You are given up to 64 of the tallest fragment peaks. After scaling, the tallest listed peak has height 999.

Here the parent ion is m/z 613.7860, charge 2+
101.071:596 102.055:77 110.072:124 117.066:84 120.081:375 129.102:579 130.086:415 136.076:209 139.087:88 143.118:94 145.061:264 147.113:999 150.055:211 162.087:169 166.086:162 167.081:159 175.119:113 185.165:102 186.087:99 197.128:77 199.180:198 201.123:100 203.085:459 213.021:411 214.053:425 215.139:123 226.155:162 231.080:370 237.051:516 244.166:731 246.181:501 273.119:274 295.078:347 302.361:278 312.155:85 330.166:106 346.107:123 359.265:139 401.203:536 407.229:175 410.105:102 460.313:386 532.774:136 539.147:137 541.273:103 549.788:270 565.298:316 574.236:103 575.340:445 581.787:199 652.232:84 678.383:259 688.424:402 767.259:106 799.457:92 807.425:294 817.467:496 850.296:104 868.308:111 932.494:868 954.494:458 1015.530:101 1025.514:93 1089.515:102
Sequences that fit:
  M[Oxidation]M[Oxidation]DELDTLVK (0.99)
Mods: oxidation on M1 and oxidation on M2
Formula: C50H87N11O20S2
Monoisotopic mass: 1225.5570 Da
Share of listed intensity explained: 44%
Backbone bonds with an ion: 8 of 9
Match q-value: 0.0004
Neutral mass: 1225.557 Da
Residues whose order the peaks leave open: none
Peak labels: [(102.055, "immonium E"), (129.102, "y1-H2O"), (130.086, "y1-NH3"), (147.113, "y1"), (231.080, "b2-CH4SO"), (246.181, "y2"), (295.078, "b2"), (312.155, "internal-LDT-H2O"), (330.166, "internal-LDT"), (346.107, "b3-CH4SO"), (359.265, "y3"), (410.105, "b3"), (460.313, "y4"), (539.147, "b4"), (575.340, "y5"), (581.787, "precursor-CH4SO++"), (652.232, "b5"), (688.424, "y6"), (767.259, "b6"), (799.457, "y7-H2O"), (817.467, "y7"), (850.296, "b7-H2O"), (868.308, "b7"), (932.494, "y8"), (1015.530, "y9-CH4SO")]
Looks chimeric with: SGQFELSAYPK, charge 2, m/z 613.81; its peaks: b2 145.061, y2 244.166, b3 273.119, y3 407.229, y5 565.298, y6 678.383, y7 807.425, y8 954.494

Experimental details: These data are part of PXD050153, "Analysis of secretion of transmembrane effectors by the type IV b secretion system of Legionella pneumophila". This sample is of Legionella pneumophila origin. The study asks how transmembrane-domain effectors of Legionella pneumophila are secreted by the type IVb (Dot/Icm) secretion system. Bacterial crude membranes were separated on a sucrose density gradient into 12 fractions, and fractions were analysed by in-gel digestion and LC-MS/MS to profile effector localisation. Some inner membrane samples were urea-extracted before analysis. Proteins were digested with trypsin. Instrument used: Q Exactive. Fragmentation used: HCD.